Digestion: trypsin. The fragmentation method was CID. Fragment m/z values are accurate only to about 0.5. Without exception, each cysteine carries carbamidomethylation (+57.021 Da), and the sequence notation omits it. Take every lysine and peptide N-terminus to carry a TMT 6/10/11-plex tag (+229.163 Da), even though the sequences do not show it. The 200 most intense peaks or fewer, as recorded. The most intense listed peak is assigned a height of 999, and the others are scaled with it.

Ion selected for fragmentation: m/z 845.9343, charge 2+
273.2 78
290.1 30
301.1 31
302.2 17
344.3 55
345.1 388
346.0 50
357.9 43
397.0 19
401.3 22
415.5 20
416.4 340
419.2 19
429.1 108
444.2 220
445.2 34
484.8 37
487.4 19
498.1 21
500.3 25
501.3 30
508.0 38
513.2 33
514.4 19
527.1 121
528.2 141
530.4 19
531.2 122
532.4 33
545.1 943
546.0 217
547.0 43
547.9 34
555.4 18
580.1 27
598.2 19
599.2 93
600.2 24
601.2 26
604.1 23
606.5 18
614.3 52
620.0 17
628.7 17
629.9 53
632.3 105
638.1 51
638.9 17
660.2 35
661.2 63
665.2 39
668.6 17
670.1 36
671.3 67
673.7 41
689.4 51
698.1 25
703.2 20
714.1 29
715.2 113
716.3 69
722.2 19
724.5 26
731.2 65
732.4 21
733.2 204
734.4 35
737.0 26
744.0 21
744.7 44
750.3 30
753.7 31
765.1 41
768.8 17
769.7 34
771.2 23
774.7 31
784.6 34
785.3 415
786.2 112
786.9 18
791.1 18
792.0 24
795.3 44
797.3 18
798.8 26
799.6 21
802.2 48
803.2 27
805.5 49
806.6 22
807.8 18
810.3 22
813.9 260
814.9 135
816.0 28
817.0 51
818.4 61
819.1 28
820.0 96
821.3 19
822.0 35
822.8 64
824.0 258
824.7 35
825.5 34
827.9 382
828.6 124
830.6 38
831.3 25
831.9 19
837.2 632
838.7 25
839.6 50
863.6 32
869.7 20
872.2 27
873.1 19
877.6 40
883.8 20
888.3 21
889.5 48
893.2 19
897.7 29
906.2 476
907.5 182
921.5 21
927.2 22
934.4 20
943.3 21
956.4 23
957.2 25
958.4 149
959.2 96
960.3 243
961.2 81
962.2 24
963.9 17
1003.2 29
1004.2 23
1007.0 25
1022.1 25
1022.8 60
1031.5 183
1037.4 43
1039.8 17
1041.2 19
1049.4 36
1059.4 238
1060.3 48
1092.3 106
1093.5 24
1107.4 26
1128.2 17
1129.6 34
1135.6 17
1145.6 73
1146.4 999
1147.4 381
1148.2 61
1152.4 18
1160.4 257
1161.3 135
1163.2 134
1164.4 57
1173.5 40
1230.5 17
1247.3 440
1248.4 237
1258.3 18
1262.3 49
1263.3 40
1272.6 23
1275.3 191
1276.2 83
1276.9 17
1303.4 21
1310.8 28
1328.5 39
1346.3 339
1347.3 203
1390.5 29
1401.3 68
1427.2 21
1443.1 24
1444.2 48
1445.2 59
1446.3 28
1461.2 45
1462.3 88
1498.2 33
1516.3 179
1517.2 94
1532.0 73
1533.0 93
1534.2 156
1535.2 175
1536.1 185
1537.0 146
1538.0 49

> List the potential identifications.
AGAVAADSPGFVEDR
Confidence in the match: 99%

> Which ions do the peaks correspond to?
y2 (290.1) | y5 (665.2) | y8 (906.2) | y10 (1092.3) | b1 (301.1) | b3 (429.1) | b4 (528.2) | b5 (599.2) | b7 (785.3) | b11 (1173.5) | b12 (1272.6) | parent-18^2+ (837.2) | b5 isotope (600.2) | b7 isotope (786.2) | y10 isotope (1093.5)